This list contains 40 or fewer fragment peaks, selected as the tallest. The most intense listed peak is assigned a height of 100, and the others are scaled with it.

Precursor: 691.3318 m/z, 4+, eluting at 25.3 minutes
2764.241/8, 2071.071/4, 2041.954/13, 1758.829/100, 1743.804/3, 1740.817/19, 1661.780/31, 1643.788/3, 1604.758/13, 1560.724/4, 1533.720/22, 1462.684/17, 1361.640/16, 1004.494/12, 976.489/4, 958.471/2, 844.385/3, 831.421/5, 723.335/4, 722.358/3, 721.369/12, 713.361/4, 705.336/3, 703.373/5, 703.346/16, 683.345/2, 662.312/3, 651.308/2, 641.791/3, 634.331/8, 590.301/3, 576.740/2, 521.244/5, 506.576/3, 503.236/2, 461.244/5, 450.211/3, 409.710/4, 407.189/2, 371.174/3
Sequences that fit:
* NHPTAISPWPGAATGSGGEIRDEGATGR [90%]
PTMs: none
Theoretical neutral mass: 2761.3168 Da
Intensity explained: 82%
Bond coverage: 12 of 27
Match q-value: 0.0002
Source protein: Phosphoribosylformylglycinamidine synthase (purL, Q8XA46)
Neutral mass: 2761.298 Da
Cleavage: one end was not made by the enzyme
Residues whose order the peaks leave open: N1-T4, G15-E23, G24-R28
Assigned peaks:
y19 1758.829
y18 1661.780
y16 1533.720
y19-H2O 1740.817
y15 1462.684
b7-H2O 703.346
y14 1361.640
y17 1604.758
y21 2041.954
b7 721.369
b9 1004.494
b6 634.331
b5 521.244
y5 461.244
b8^2 409.710
y15-NH3^2 723.335
y18-H2O 1643.788
b4 450.211
y8-NH3 844.385
b5-H2O 503.236

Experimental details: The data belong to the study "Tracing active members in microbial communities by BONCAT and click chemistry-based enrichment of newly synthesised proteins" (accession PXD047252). Species in the dataset: Saccharomyces cerevisiae and Escherichia coli str. K-12 substr. W3110. The sample: extract: newly synthesised protein eluate (amino acid-blocked streptavidin beads). Proteins were proteolysed with trypsin. Analysis was carried out on Bruker Daltonics timsTOF series.